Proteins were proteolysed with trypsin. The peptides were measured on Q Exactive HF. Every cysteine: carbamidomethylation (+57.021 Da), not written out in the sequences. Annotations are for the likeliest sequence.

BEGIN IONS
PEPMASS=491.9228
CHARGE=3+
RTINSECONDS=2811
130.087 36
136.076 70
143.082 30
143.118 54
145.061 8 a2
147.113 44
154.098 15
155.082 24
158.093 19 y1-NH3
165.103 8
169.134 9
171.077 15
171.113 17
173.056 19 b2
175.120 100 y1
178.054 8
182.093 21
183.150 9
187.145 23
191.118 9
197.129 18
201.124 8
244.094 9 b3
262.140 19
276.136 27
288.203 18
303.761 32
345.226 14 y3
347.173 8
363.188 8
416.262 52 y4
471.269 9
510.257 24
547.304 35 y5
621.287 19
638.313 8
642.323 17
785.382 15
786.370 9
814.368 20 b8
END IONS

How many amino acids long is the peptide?
It has 14 residues.

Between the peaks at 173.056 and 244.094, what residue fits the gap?
Delta = 71.038; match: alanine (A) (residue mass 71.037).

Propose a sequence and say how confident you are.
GDAAVRDELMAAVR
Assignment confidence: firm, 99%

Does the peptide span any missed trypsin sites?
Missed cleavages: 1; C-terminal to R6.

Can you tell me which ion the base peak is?
m/z 175.120 is due to y1, that is, the last residue (R), charge 1+.